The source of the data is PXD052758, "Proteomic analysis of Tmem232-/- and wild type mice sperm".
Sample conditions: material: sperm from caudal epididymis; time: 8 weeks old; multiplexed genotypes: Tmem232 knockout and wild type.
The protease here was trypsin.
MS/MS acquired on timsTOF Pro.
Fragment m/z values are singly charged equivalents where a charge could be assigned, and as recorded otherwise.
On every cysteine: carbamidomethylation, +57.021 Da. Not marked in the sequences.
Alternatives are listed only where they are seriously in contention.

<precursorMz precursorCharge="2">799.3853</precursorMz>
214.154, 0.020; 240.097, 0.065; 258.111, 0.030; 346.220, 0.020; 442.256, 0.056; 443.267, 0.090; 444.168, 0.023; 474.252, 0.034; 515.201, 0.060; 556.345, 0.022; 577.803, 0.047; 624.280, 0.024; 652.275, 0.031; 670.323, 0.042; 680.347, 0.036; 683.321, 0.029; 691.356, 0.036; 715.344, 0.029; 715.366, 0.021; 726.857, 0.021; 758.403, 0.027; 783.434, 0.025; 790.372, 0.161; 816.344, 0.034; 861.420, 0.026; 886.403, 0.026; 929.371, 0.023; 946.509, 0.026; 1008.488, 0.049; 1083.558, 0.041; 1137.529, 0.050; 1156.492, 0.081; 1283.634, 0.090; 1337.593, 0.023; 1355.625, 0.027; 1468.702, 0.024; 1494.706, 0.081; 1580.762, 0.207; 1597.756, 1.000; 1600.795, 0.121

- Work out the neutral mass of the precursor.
  1596.756 Da. Working: subtract the proton mass 1.00728 from the m/z, then multiply by 2.

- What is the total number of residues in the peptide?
  Length: 14 residues.

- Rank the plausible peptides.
  EGQEAHYNNLPTPK (very strong, 98%)

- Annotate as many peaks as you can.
  444.168 = b4; 515.201 = b5; 577.803 = y10 2+; 652.275 = b6; 783.434 = y7; 790.372 = p-H2O 2+; 929.371 = b8; 946.509 = y8; 1083.558 = y9; 1156.492 = b10; 1283.634 = y11; 1337.593 = b12-NH3; 1468.702 = y13; 1597.756 = p

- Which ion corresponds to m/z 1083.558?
  The ion y9 gives the peak at m/z 1083.558; it corresponds to the last 9 residues (HYNNLPTPK), charge 1+.